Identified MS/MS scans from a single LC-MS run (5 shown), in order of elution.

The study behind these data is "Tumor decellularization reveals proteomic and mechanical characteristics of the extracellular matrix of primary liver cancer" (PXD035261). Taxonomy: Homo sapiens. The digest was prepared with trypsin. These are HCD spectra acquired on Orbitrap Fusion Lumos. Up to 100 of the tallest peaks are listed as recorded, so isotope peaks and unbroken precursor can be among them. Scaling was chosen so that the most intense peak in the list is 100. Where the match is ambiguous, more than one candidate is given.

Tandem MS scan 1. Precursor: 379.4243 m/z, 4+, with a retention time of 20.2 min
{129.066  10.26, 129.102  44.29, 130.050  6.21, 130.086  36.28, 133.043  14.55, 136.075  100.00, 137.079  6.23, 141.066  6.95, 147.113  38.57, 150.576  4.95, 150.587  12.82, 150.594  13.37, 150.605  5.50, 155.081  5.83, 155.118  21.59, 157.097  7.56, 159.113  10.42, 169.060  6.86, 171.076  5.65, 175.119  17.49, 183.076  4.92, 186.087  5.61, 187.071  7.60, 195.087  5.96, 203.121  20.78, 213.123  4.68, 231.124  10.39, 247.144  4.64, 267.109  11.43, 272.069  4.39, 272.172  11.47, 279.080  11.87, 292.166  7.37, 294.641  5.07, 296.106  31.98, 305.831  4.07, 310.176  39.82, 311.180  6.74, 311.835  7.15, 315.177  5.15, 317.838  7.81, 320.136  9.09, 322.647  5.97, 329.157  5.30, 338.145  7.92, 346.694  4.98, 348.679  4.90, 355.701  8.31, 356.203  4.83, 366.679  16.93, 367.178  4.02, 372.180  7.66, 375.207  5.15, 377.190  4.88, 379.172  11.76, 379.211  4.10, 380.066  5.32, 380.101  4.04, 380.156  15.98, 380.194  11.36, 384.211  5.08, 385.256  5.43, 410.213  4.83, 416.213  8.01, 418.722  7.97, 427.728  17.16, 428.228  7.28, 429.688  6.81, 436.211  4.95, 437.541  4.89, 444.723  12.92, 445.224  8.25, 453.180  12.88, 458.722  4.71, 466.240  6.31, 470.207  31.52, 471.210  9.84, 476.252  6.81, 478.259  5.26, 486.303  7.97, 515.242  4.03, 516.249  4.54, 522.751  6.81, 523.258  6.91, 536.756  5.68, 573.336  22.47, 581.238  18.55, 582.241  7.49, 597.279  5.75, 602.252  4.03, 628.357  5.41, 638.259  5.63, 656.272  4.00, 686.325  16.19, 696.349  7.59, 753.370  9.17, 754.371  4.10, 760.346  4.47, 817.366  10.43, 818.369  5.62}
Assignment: VMKHEAYGEC[+57.0215]YK
Assignment confidence: near certain
Peak identities:
ion	m/z
y1-H2O+	129.102
y1-NH3+	130.086
imm. C(cam)	133.043
imm. Y	136.075
imm. Y isotope	137.079
y1+	147.113
a2+	203.121
y2-H2O+	292.166
y2+	310.176
y2+ isotope	311.180
int(HEA-H2O)	320.136
int(HEA)	338.145
b6++	348.679
y3-NH3+	453.180
b8++	458.722
int(KHEA)	466.240
y3+	470.207
y3+ isotope	471.210
b4-H2O+	478.259
y4-H2O+	581.238
y4-H2O+ isotope	582.241
y5-H2O+	638.259
y5+	656.272
b6+	696.349

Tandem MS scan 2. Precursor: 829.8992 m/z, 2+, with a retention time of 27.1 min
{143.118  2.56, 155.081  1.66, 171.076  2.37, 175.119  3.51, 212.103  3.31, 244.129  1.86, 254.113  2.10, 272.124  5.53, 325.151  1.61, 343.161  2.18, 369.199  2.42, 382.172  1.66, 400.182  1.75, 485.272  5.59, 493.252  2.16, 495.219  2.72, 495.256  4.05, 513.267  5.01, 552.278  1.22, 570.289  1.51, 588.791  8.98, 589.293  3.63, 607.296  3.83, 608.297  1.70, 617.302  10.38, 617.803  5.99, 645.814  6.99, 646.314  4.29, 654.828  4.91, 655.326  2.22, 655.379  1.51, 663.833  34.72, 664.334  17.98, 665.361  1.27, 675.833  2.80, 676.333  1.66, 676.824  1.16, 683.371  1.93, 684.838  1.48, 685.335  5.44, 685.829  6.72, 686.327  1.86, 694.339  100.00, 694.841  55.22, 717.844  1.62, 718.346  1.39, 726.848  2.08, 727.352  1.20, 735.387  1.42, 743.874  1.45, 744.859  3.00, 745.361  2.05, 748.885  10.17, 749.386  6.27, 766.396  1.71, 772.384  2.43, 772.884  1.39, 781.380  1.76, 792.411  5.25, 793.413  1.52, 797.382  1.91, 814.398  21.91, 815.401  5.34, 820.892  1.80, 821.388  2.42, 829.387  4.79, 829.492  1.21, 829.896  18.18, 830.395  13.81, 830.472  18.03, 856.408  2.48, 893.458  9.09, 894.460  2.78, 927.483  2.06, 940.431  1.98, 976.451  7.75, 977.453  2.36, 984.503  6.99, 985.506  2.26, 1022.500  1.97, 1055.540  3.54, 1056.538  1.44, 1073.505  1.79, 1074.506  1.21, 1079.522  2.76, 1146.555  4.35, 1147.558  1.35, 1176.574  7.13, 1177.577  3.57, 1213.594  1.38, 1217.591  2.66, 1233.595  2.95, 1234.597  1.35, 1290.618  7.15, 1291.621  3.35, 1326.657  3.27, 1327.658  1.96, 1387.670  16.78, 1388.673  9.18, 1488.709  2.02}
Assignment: DGVPGGPGETGKNGGFGR
Assignment confidence: near certain
Peak identities:
ion	m/z
int(PG)	155.081
y1+	175.119
int(PGG)	212.103
a3+	244.129
b3-H2O+	254.113
b3+	272.124
y5+	493.252
int(PGGPGE)	495.219
int(PGETGK)	570.289
y12++	588.791
y12++ isotope	589.293
y6+	607.296
y6+ isotope	608.297
y13++	617.302
y13++ isotope	617.803
y14++	645.814
y14++ isotope	646.314
y15-H2O++	685.335
y15-NH3++	685.829
y15-NH3++ isotope	686.327
y15++	694.339
y15++ isotope	694.841
y7+	735.387
y16++	743.874
y17++	772.384
y17++ isotope	772.884
y8+	792.411
y8+ isotope	793.413
p-H2O++	820.892
p-NH3++	821.388
p++	829.896
p++ isotope	830.395
y9+	893.458
y9+ isotope	894.460
y10+	1022.500
y11+	1079.522
y12+	1176.574
y12+ isotope	1177.577
y13+	1233.595
y13+ isotope	1234.597
y14+	1290.618
y14+ isotope	1291.621
y15+	1387.670
y15+ isotope	1388.673

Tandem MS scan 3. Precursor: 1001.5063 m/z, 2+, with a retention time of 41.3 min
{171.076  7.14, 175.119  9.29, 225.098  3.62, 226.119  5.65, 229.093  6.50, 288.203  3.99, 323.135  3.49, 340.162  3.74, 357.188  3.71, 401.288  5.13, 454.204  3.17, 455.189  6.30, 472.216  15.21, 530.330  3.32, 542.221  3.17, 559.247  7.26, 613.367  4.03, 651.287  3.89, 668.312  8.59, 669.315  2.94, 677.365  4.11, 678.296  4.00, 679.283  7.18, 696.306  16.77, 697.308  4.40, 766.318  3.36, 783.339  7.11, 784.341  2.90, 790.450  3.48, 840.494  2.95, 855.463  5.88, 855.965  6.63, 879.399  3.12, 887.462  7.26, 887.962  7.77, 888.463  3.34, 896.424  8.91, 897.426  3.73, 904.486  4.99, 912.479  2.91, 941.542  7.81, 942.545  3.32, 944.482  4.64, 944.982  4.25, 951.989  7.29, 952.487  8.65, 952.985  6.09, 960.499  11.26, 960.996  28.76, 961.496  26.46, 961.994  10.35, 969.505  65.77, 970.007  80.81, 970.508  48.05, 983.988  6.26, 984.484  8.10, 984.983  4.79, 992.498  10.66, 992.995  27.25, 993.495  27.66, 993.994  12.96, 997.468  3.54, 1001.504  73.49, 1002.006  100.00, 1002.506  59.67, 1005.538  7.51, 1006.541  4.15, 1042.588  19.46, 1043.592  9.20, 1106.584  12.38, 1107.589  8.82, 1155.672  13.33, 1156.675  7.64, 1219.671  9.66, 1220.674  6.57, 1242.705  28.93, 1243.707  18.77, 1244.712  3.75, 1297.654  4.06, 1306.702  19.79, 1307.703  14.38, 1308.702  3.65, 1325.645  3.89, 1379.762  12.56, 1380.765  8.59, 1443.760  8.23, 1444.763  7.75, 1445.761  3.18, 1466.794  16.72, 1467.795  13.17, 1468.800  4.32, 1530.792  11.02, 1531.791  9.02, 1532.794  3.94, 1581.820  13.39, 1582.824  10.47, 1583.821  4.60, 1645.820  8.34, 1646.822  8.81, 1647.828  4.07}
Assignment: NNKDSHSLTTNIM[+15.9949]EILR
Assignment confidence: near certain
Peak identities:
ion	m/z
y1+	175.119
int(SH)	225.098
b2+	229.093
y2+	288.203
b3-NH3+	340.162
b3+	357.188
y3+	401.288
b4-H2O+	454.204
b4-NH3+	455.189
b4+	472.216
y4+	530.330
b5-NH3+	542.221
b5+	559.247
y5-CH4SO+	613.367
a6+	668.312
a6+ isotope	669.315
y5+	677.365
b6-H2O+	678.296
b6-NH3+	679.283
b6+	696.306
b6+ isotope	697.308
b7-NH3+	766.318
b7+	783.339
b7+ isotope	784.341
y6+	790.450
y7-CH4SO+	840.494
y15-CH4SO++	855.463
y15-CH4SO++ isotope	855.965
b8-NH3+	879.399
y15++	887.462
y15++ isotope	887.962
y15++ 2nd isotope	888.463
b8+	896.424
b8+ isotope	897.426
y7+	904.486
y16-CH4SO++	912.479
y8-CH4SO+	941.542
y8-CH4SO+ isotope	942.545
y16++	944.482
y16++ isotope	944.982
p-CH4SO++	969.505
p-CH4SO++ isotope	970.007
p-CH4SO++ 2nd isotope	970.508
p-H2O++	992.498
p-NH3++	992.995
p-NH3++ isotope	993.495
p-NH3++ 2nd isotope	993.994
b9+	997.468
p++	1001.504
p++ isotope	1002.006
p++ 2nd isotope	1002.506
y8+	1005.538
y8+ isotope	1006.541
y9-CH4SO+	1042.588
y9-CH4SO+ isotope	1043.592
y9+	1106.584
y9+ isotope	1107.589
y10-CH4SO+	1155.672
y10-CH4SO+ isotope	1156.675
y10+	1219.671
y10+ isotope	1220.674
y11-CH4SO+	1242.705
y11-CH4SO+ isotope	1243.707
y11-CH4SO+ 2nd isotope	1244.712
a12+	1297.654
y11+	1306.702
y11+ isotope	1307.703
y11+ 2nd isotope	1308.702
b12+	1325.645
y12-CH4SO+	1379.762
y12-CH4SO+ isotope	1380.765
y12+	1443.760
y12+ isotope	1444.763
y12+ 2nd isotope	1445.761
y13-CH4SO+	1466.794
y13-CH4SO+ isotope	1467.795
y13-CH4SO+ 2nd isotope	1468.800
y13+	1530.792
y13+ isotope	1531.791
y13+ 2nd isotope	1532.794
y14-CH4SO+	1581.820
y14-CH4SO+ isotope	1582.824
y14-CH4SO+ 2nd isotope	1583.821
y14+	1645.820
y14+ isotope	1646.822
y14+ 2nd isotope	1647.828

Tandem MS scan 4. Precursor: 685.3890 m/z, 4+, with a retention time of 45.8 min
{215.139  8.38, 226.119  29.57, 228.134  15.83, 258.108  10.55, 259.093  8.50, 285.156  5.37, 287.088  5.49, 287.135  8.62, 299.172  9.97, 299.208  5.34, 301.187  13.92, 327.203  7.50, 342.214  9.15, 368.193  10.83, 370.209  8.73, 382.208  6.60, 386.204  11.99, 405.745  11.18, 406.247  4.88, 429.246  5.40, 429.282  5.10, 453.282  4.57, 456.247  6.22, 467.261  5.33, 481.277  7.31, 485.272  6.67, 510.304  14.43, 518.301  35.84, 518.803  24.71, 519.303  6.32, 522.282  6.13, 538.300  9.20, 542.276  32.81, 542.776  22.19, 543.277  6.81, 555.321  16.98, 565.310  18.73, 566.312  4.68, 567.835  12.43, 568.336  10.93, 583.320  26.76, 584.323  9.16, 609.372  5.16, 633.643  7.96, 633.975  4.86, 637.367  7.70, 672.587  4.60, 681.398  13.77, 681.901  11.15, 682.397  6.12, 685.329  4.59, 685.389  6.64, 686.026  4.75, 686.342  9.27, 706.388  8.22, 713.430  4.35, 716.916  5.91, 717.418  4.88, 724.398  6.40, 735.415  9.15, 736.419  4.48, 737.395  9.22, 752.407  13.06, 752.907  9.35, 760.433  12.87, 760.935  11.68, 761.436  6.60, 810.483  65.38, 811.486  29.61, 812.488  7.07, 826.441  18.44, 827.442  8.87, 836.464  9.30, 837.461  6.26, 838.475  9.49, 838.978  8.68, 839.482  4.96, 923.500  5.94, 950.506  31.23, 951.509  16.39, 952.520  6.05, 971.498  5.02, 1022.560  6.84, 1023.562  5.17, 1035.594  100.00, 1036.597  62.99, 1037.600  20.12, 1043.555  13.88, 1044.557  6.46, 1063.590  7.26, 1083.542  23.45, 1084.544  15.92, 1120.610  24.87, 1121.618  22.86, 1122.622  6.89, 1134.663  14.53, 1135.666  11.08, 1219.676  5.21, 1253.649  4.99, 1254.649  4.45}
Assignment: AGAGLGGVPGVGGLGVSAGAVVPQPGAGVKPGK
Assignment confidence: near certain
Peak identities:
ion	m/z
int(PQ)	226.119
int(GLG)	228.134
int(GLGG)	285.156
int(SAGA)	287.135
int(GAGL)	299.172
y3+	301.187
int(LGGV)	327.203
a5+	342.214
int(PGVGG)	368.193
b5+	370.209
int(PGAGV)	382.208
y9++	405.745
y9++ isotope	406.247
y4+	429.282
int(PGVGGL)	481.277
int(PGAGVK)	510.304
y11++	518.301
y11++ isotope	518.803
y11++ 2nd isotope	519.303
a8+	555.321
b8-H2O+	565.310
b8-H2O+ isotope	566.312
y12++	567.835
y12++ isotope	568.336
b8+	583.320
b8+ isotope	584.323
y15++	681.398
y15++ isotope	681.901
y15++ 2nd isotope	682.397
p++++	685.389
y8+	713.430
y16++	716.916
y16++ isotope	717.418
b10+	737.395
y17++	760.433
y17++ isotope	760.935
y17++ 2nd isotope	761.436
y9+	810.483
y9+ isotope	811.486
y9+ 2nd isotope	812.488
b11+	836.464
b11+ isotope	837.461
y19++	838.475
y19++ isotope	838.978
y19++ 2nd isotope	839.482
b13+	950.506
b13+ isotope	951.509
b13+ 2nd isotope	952.520
y11+	1035.594
y11+ isotope	1036.597
y11+ 2nd isotope	1037.600
b14+	1063.590
b15+	1120.610
b15+ isotope	1121.618
b15+ 2nd isotope	1122.622
y12+	1134.663
y12+ isotope	1135.666
b16+	1219.676

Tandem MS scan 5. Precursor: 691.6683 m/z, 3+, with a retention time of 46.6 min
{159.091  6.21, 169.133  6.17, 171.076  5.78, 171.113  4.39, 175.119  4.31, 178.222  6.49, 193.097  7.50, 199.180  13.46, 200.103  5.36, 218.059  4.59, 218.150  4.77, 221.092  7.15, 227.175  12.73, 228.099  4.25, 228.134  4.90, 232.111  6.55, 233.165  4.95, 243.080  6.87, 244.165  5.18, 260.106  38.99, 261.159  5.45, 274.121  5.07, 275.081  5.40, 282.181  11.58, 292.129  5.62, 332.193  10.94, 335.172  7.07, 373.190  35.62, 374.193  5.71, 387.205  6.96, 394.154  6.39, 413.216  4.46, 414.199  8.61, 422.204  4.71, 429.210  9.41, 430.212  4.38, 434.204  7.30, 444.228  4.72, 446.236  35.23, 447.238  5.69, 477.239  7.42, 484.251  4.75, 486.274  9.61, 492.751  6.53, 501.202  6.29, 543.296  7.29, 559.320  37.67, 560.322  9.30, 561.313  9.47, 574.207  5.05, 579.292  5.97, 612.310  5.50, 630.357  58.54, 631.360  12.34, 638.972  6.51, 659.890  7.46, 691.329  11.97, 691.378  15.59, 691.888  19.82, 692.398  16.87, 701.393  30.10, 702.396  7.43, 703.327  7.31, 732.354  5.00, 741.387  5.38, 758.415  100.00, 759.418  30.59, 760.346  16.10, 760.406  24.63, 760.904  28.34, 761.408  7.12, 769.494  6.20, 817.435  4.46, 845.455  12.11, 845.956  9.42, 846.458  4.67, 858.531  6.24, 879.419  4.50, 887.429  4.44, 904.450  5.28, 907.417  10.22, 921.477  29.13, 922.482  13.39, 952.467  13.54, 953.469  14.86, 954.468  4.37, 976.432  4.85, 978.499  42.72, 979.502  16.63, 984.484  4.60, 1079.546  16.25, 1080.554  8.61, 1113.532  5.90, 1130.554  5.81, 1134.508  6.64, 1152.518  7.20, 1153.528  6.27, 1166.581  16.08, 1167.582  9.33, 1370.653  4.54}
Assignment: VC[+57.0215]LLGC[+57.0215]GFSTGYGAAINNAK
Assignment confidence: near certain
Peak identities:
ion	m/z
int(LG)	171.113
int(GY-CO)	193.097
int(LL-CO)	199.180
int(GAA)	200.103
int(GC[+57.0215])	218.059
y2+	218.150
int(GY)	221.092
int(LL)	227.175
int(IN)	228.134
a2+	232.111
b2+	260.106
int(C[+57.0215]L)	274.121
int(GC[+57.0215]G)	275.081
int(GFS)	292.129
y3+	332.193
b3+	373.190
b3+ isotope	374.193
int(C[+57.0215]LL)	387.205
int(AINN)	413.216
y4-NH3+	429.210
y4-NH3+ isotope	430.212
int(C[+57.0215]LLG)	444.228
y4+	446.236
y4+ isotope	447.238
b4+	486.274
b5+	543.296
y5+	559.320
y5+ isotope	560.322
y6+	630.357
y6+ isotope	631.360
y7+	701.393
y7+ isotope	702.396
b6+	703.327
a7+	732.354
y8-NH3+	741.387
y8+	758.415
y8+ isotope	759.418
b7+	760.346
a8+	879.419
y9-NH3+	904.450
b8+	907.417
y9+	921.477
y9+ isotope	922.482
b9-H2O+	976.432
y10+	978.499
y10+ isotope	979.502
y11+	1079.546
y11+ isotope	1080.554
b11-H2O+	1134.508
b11+	1152.518
b11+ isotope	1153.528
y12+	1166.581
y12+ isotope	1167.582